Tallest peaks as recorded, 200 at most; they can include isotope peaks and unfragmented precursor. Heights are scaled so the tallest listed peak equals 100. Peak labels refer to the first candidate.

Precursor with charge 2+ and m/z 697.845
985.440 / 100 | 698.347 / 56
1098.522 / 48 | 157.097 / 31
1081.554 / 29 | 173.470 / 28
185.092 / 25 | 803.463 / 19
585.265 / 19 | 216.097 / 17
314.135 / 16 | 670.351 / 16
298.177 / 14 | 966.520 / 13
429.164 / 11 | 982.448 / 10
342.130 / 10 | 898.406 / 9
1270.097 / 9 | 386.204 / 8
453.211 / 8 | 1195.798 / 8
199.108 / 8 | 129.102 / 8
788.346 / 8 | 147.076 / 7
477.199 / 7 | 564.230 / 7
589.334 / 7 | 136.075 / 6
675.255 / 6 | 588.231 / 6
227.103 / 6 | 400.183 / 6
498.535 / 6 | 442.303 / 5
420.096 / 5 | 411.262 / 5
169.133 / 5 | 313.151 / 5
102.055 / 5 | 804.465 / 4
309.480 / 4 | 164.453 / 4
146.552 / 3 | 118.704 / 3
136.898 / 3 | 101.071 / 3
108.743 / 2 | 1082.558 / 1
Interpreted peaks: 101.07 = Imm-Q, 102.06 = Imm-E, 136.08 = Imm-Y, 147.08 = y2, 157.10 = a2, 185.09 = b2, 314.14 = b3, 342.13 = internal-PED, 386.20 = internal-VSQA, 429.16 = b4, 442.30 = internal-TLKV, 589.33 = y6, 788.35 = b7-H2O, 803.46 = y8, 804.47 = y8 isotope, 966.52 = y9, 1081.55 = y10, 1082.56 = y10 isotope
First choice: SPEDYTLKVSQAG - very high
Modified residues: none | Matched intensity: 32% | Backbone bonds with an ion: 6 of 12 | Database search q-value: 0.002 | From protein: Cathepsin D (CTSD, P07339) | Residues: 350-362 | Protein's organism: Homo sapiens | Order taken from the database: S1-P2, T6-L7, K8-Q11, A12-G13

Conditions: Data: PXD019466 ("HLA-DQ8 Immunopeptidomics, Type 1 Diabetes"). Source species: Homo sapiens. Recorded for this sample: material: B lymphoblastoid cells (EBV-transformed), HLA-DQ8 immunopurified peptides; extract: anti-HLA-DQ immunoaffinity, acid elution. Enzyme: none (no digestion step). MS used: Orbitrap Fusion.